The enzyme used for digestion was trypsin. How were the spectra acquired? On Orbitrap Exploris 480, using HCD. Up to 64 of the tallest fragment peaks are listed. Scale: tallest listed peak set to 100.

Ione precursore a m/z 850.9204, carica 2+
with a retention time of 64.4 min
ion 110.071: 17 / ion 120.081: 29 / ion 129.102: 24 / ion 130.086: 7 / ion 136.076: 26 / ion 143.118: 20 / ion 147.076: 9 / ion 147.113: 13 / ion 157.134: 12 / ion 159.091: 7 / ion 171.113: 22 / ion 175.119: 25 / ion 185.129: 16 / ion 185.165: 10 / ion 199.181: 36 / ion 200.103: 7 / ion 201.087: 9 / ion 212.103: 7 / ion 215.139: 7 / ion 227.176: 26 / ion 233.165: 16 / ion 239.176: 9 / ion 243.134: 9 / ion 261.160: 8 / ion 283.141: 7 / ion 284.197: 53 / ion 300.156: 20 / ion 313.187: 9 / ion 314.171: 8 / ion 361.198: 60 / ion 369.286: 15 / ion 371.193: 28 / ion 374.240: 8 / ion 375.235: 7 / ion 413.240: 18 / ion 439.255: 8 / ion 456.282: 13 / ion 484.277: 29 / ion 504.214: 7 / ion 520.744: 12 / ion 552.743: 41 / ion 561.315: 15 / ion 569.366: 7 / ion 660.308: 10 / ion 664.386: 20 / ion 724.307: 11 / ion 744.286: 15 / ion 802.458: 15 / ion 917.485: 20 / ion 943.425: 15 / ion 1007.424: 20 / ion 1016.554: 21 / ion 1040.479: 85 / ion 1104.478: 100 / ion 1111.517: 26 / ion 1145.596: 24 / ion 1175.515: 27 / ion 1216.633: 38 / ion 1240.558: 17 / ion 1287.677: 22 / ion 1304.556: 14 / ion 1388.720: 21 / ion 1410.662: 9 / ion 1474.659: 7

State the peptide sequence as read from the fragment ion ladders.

The precursor ion at m/z 850.9204 carries charge 2+, so its neutral mass is 1699.826 Da.

In the y series, reading runs from the C-terminus and begins at water plus a proton (19.018):
y1 175.119: +156.101 = R
y2 361.198: +186.079 = W
y(n) 724.307: +363.109 = an unread stretch
y(n) 1007.424: +283.117 = a gap, perhaps P + W
y(n) 1104.478: +97.054 = P
y(n) 1175.515: +71.037 = A
y(n) 1304.556: +129.041 = E
y(n) 1474.659: +170.103 = a gap, perhaps A + V, or G + L/I
Mass difference, last y ion to MH+: 226.17 = possibly L/I + L/I

b ladder (N-terminus first), start = proton (1.007):
b2 227.176: +226.169 = possibly L/I + L/I
b3 284.197: +57.021 = G

b 284.197 plus y 1304.556 differs from the neutral mass plus two protons by 113.09 = L/I

These steps get as far as [226.169 Da]GLEAP[283.117 Da][363.109 Da]WR, leaving the gaps open. Mass does not tell L from I, so L stands for either.

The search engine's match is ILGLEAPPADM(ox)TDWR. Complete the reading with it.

Gap 226.169 -> IL (226.168)
Gap 283.117 -> PAD (283.117)
Gap 363.109 -> M(ox)TD (363.110)
Peptide mass: 1699.824 Da (calculated).

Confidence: near certain, 99%
What each peak is: 159.09 [imm. W], 175.12 [y1], 199.18 [a2], 227.18 [b2], 284.20 [b3], 300.16 [int(GLE)], 314.17 [int(LEA)], 361.20 [y2], 371.19 [int(GLEA)], 413.24 [int(LGLE)], 504.21 [y8^2+], 520.74 [y9-CH4SO^2+], 552.74 [y9^2+], 660.31 [y5-CH4SO], 724.31 [y5], 943.43 [y8-CH4SO], 1007.42 [y8], 1040.48 [y9-CH4SO], 1104.48 [y9], 1111.52 [y10-CH4SO], 1175.52 [y10], 1240.56 [y11-CH4SO], 1304.56 [y11], 1410.66 [y13-CH4SO], 1474.66 [y13]
Further peaks fit a co-eluting peptide: IAQTAAEVDQIWLSR/2 at m/z 850.95, with 185.13 [b2], 313.19 [b3], 375.24 [y3], 561.32 [y4], 802.46 [y6], 917.49 [y7], 1016.55 [y8], 1145.60 [y9], 1216.63 [y10], 1287.68 [y11], 1388.72 [y12]